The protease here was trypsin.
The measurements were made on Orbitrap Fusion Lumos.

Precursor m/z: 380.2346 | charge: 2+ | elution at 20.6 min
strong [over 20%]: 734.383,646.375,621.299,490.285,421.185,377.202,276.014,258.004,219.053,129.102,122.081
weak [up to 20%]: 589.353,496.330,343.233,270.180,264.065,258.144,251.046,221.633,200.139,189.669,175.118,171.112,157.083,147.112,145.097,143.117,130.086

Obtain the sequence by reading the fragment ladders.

Neutral precursor mass: 758.455 Da, from m/z 380.2346 at charge 2+.

y ions read from the C-terminal end; the starting point is water plus a proton (19.018):
y1 147.112: +128.094 = K
y3 377.202: +230.090 = tentatively E + T, or M + V, order unknown
y4 490.285: +113.083 = L/I
y5 589.353: +99.068 = V
y6 646.375: +57.022 = G
Subtract the last y ion from the whole peptide (MH+): 113.09 = L/I

b series (read from the N-terminus; start 1.007, a proton):
b2 171.112: +170.105 = tentatively A + V, or G + L/I, order unknown
b3 270.180: +99.068 = V

Reading, N- to C-terminus: LGVL{230.090}K (unresolved stretches are given as masses). L = Leu or Ile.

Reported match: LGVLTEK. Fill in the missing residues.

230.090 = TE (calculated 230.090)
Whole peptide: calculated 758.454 Da, measured 758.455.

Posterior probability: 0.99
Assigned peaks: 129.102 is y1-H2O; 130.086 is y1-NH3; 143.117 is a2; 147.112 is y1; 171.112 is b2; 258.144 is y2-H2O; 270.180 is b3; 377.202 is y3; 490.285 is y4; 589.353 is y5; 646.375 is y6